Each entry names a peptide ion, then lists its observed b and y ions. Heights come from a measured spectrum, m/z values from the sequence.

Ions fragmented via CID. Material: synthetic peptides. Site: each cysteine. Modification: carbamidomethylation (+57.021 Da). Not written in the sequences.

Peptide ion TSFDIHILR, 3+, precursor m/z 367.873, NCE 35
[175.119, 2] [y1];
[189.087, 17] [b2];
[201.147, 1] [y3 2+];
[269.677, 3] [y4 2+];
[288.203, 3] [y2];
[326.219, 57] [y5 2+];
[351.166, 5] [b6 2+];
[383.732, 6] [y6 2+];
[401.287, 6] [y3];
[451.182, 10] [b4];
[457.266, 100] [y7 2+];
[464.250, 1] [b8 2+];
[500.782, 30] [y8 2+];
[538.346, 2] [y4];
[564.266, 1] [b5];
[651.430, 1] [y5];
[701.325, 1] [b6];
[766.457, 1] [y6]

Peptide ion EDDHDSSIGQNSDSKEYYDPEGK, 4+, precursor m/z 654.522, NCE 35
[204.134, 2] [y2];
[215.618, 1] [y4 2+];
[245.077, 4] [b2];
[249.085, 2] [b4 2+];
[273.132, 2] [y5 2+];
[306.598, 1] [b5 2+];
[333.177, 1] [y3];
[350.114, 1] [b6 2+];
[354.664, 2] [y6 2+];
[360.104, 2] [b3];
[376.845, 1] [y9 3+];
[393.630, 1] [b7 2+];
[430.230, 27] [y4];
[436.195, 25] [y7 2+];
[444.198, 3] [y11 3+];
[450.173, 7] [b8 2+];
[473.209, 2] [y12 3+];
[478.683, 7] [b9 2+];
[497.163, 5] [b4];
[542.713, 24] [b10 2+];
[545.257, 18] [y5];
[564.764, 16] [y9 2+];
[572.916, 48] [y15 3+];
[582.235, 15] [b16 3+];
[599.734, 9] [b11 2+];
[608.280, 26] [y10 2+];
[610.611, 19] [y16 3+];
[612.190, 9] [b5];
[636.589, 88] [b17 3+];
[643.250, 33] [b12 2+];
[665.794, 24] [y11 2+];
[668.632, 1] [y18 3+];
[699.222, 4] [b6];
[700.763, 8] [b13 2+];
[708.320, 21] [y6];
[709.310, 50] [y12 2+];
[729.286, 17] [b19 3+];
[744.279, 3] [b14 2+];
[761.637, 6] [b20 3+];
[766.331, 100] [y13 2+];
[786.254, 17] [b7];
[791.003, 18] [y21 3+];
[804.651, 4] [b21 3+];
[808.327, 3] [b15 2+];
[823.658, 10] [b22 3+];
[829.346, 7] [y22 3+];
[830.360, 26] [y14 2+];
[858.871, 96] [y15 2+];
[871.383, 7] [y7];
[872.848, 16] [b16 2+];
[899.338, 30] [b8];
[915.413, 4] [y16 2+];
[954.380, 14] [b17 2+];
[956.359, 11] [b9];
[958.929, 1] [y17 2+];
[1000.426, 2] [y8];
[1002.445, 1] [y18 2+];
[1035.912, 1] [b18 2+];
[1084.418, 4] [b10];
[1093.425, 3] [b19 2+];
[1128.488, 1] [y20 2+];
[1128.521, 1] [y9];
[1243.515, 1] [y22 2+]

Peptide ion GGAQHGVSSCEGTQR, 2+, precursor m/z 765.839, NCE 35
[303.178, 1] [y2];
[314.146, 1] [b4];
[404.225, 1] [y3];
[451.205, 27] [b5];
[461.247, 29] [y4];
[508.226, 12] [b6];
[512.230, 2] [y9 2+];
[535.720, 3] [b11 2+];
[590.289, 18] [y5];
[607.295, 35] [b7];
[609.270, 49] [y11 2+];
[673.299, 5] [y12 2+];
[678.784, 13] [b14 2+];
[694.327, 9] [b8];
[708.818, 16] [y13 2+];
[737.329, 2] [y14 2+];
[750.320, 18] [y6];
[781.359, 7] [b9];
[837.352, 24] [y7];
[924.384, 83] [y8];
[941.389, 6] [b10];
[1023.452, 31] [y9];
[1070.432, 20] [b11];
[1080.474, 100] [y10];
[1127.453, 4] [b12];
[1217.533, 25] [y11];
[1228.501, 5] [b13];
[1356.560, 3] [b14]

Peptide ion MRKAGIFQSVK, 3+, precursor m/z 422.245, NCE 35
[147.113, 23] [y1];
[167.110, 1] [y3 2+];
[208.626, 1] [b3 2+];
[231.140, 1] [y4 2+];
[244.144, 7] [b4 2+];
[246.181, 6] [y2];
[288.149, 10] [b2];
[304.674, 26] [y5 2+];
[329.197, 23] [b6 2+];
[333.213, 23] [y3];
[361.216, 5] [y6 2+];
[389.727, 22] [y7 2+];
[402.731, 13] [b7 2+];
[416.244, 14] [b3];
[425.245, 2] [y8 2+];
[461.272, 28] [y4];
[466.760, 22] [b8 2+];
[487.281, 28] [b4];
[489.293, 7] [y9 2+];
[510.276, 39] [b9 2+];
[544.302, 13] [b5];
[559.811, 41] [b10 2+];
[567.343, 8] [y10 2+];
[608.340, 100] [y5];
[657.386, 23] [b6];
[721.424, 5] [y6];
[778.446, 7] [y7];
[804.455, 4] [b7];
[849.483, 2] [y8];
[932.513, 3] [b8];
[977.578, 1] [y9];
[1019.545, 1] [b9]

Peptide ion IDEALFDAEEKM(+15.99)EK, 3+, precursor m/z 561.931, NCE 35
[212.099, 1] [y3 2+];
[229.118, 12] [b2];
[276.147, 1] [y4 2+];
[276.155, 1] [y2];
[340.668, 1] [y5 2+];
[358.161, 3] [b3];
[405.189, 1] [y6 2+];
[423.191, 1] [y3];
[429.198, 5] [b4];
[498.221, 5] [y8 2+];
[542.282, 3] [b5];
[551.286, 1] [y4];
[628.297, 23] [y10 2+];
[631.301, 1] [b11 2+];
[663.816, 19] [y11 2+];
[680.328, 1] [y5];
[689.350, 1] [b6];
[704.819, 1] [b12 2+];
[728.337, 91] [y12 2+];
[769.340, 1] [b13 2+];
[785.851, 100] [y13 2+];
[804.377, 1] [b7];
[809.371, 1] [y6];
[875.415, 1] [b8];
[880.408, 1] [y7];
[995.435, 1] [y8];
[1004.457, 1] [b9];
[1133.500, 1] [b10];
[1142.503, 1] [y9];
[1255.588, 1] [y10];
[1261.595, 1] [b11]

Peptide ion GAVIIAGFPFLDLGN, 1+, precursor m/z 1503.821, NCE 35
[525.340, 1] [b6];
[531.277, 2] [y5];
[729.429, 24] [b8];
[775.398, 100] [y7];
[826.482, 4] [b9];
[922.467, 15] [y8];
[973.551, 11] [b10];
[979.488, 30] [y9];
[1050.526, 17] [y10];
[1086.635, 33] [b11];
[1163.609, 15] [y11];
[1201.662, 29] [b12];
[1276.694, 7] [y12];
[1314.746, 48] [b13];
[1371.767, 49] [b14];
[1375.762, 2] [y13];
[1446.799, 2] [y14]

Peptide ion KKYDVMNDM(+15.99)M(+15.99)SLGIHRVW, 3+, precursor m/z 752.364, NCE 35
[257.197, 6] [b2];
[268.147, 10] [b4 2+];
[299.166, 12] [y4 2+];
[304.166, 6] [y2];
[383.202, 2] [b6 2+];
[384.219, 13] [y6 2+];
[420.261, 6] [b3];
[440.223, 7] [b7 2+];
[440.761, 7] [y7 2+];
[460.267, 29] [y3];
[484.277, 11] [y8 2+];
[535.287, 19] [b4];
[571.254, 11] [b9 2+];
[597.326, 67] [y4];
[631.313, 8] [y10 2+];
[634.356, 12] [b5];
[644.772, 17] [b10 2+];
[688.288, 63] [b11 2+];
[688.826, 63] [y11 2+];
[710.410, 75] [y5];
[744.830, 11] [b12 2+];
[765.396, 7] [b6];
[767.431, 100] [y6];
[773.341, 13] [b13 2+];
[811.368, 15] [y13 2+];
[829.883, 25] [b14 2+];
[860.902, 18] [y14 2+];
[879.439, 7] [b7];
[880.515, 19] [y7];
[898.412, 30] [b15 2+];
[918.416, 15] [y15 2+];
[967.547, 53] [y8];
[976.463, 20] [b16 2+];
[994.466, 14] [b8];
[999.947, 90] [y16 2+];
[1025.997, 18] [b17 2+];
[1063.995, 33] [y17 2+];
[1114.583, 11] [y9];
[1141.502, 6] [b9];
[1261.618, 1] [y10];
[1288.537, 3] [b10];
[1375.569, 6] [b11];
[1376.645, 6] [y11];
[1488.653, 2] [b12];
[1490.688, 1] [y12];
[1658.759, 1] [b14]

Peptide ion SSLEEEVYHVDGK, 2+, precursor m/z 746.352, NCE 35
[288.155, 3] [b3];
[319.161, 24] [y3];
[359.680, 2] [y6 2+];
[409.214, 2] [y7 2+];
[417.198, 10] [b4];
[418.230, 26] [y4];
[473.735, 2] [y8 2+];
[538.256, 3] [y9 2+];
[546.241, 9] [b5];
[555.289, 56] [y5];
[602.778, 11] [y10 2+];
[644.788, 1] [b11 2+];
[659.320, 47] [y11 2+];
[673.299, 1] [b12 2+];
[675.283, 10] [b6];
[702.836, 10] [y12 2+];
[718.352, 100] [y6];
[774.352, 10] [b7];
[817.420, 48] [y7];
[937.415, 12] [b8];
[946.463, 57] [y8];
[1074.474, 34] [b9];
[1075.505, 75] [y9];
[1173.542, 44] [b10];
[1204.548, 32] [y10];
[1288.569, 86] [b11];
[1317.632, 3] [y11];
[1345.591, 7] [b12]

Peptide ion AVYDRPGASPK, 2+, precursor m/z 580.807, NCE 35
[171.113, 6] [b2];
[230.132, 1] [y5 2+];
[244.166, 32] [y2];
[303.156, 1] [b5 2+];
[331.198, 15] [y3];
[334.176, 2] [b3];
[351.682, 1] [b6 2+];
[356.709, 30] [y7 2+];
[380.193, 1] [b7 2+];
[402.235, 1] [y4];
[414.222, 6] [y8 2+];
[415.711, 1] [b8 2+];
[449.203, 14] [b4];
[459.227, 3] [b9 2+];
[459.256, 3] [y5];
[495.754, 100] [y9 2+];
[507.754, 3] [b10 2+];
[545.288, 23] [y10 2+];
[556.309, 33] [y6];
[605.304, 28] [b5];
[702.357, 1] [b6];
[712.410, 54] [y7];
[759.378, 3] [b7];
[827.437, 20] [y8];
[830.416, 25] [b8];
[917.448, 79] [b9];
[990.500, 54] [y9];
[1014.500, 4] [b10];
[1089.569, 1] [y10]